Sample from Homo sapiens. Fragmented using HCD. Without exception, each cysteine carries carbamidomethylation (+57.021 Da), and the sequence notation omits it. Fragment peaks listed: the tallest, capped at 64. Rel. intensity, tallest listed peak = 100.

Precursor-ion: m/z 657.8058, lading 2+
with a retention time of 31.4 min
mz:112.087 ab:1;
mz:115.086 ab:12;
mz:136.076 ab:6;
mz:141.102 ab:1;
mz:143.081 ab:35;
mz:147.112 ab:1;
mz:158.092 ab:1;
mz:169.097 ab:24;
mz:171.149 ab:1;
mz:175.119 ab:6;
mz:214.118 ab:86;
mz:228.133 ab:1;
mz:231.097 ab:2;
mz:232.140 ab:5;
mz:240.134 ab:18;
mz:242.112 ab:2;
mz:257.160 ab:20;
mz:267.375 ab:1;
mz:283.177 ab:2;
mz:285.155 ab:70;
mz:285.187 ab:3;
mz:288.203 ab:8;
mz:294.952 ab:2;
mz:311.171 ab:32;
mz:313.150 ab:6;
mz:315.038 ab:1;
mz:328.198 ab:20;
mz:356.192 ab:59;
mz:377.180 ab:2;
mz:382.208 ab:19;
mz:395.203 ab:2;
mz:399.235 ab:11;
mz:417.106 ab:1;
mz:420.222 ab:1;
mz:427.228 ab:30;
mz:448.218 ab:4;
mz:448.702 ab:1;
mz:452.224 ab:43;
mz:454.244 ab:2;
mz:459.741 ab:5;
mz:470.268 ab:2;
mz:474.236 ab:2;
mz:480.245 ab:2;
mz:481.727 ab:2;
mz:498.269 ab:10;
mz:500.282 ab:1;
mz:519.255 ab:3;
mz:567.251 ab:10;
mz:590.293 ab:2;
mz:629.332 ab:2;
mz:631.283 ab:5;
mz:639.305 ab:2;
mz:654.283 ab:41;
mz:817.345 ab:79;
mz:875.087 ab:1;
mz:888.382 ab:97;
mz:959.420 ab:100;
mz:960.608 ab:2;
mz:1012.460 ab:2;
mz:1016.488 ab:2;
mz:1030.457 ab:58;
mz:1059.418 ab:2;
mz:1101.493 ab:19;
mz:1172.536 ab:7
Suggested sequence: AAAAAAAYSDGYGR
Match confidence: firm, 99%
Chemical formula: C56H83N17O20; Calculated monoisotopic mass: 1313.6000 Da; Precursor mass error: -2.3 ppm; Bond coverage: 12 of 13; Protein match: RNA binding protein fox-1 homolog 2 (RBFOX2, O43251); Location: 342-355; Precursor neutral mass: 1313.597 Da; Order not fixed by the main ion series: none
Labelled peaks: 959.420 [y9]; 888.382 [y8]; 214.118 [b3]; 817.345 [y7]; 285.155 [b4]; 356.192 [b5]; 1030.457 [y10]; 452.224 [y4]; 654.283 [y6]; 143.081 [b2]; 427.228 [b6]; 328.198 [a5]; 257.160 [a4]; 1101.493 [y11]; 115.086 [a2]; 399.235 [a6]; 567.251 [y5]; 498.269 [b7]; 1172.536 [y12]; 136.076 [Y immonium]; 175.119 [y1]; 232.140 [y2]; 395.203 [y3]; 470.268 [a7]; 377.180 [int(AAAY)]; 158.092 [y1-NH3]; 112.087 [R-NH3 immonium]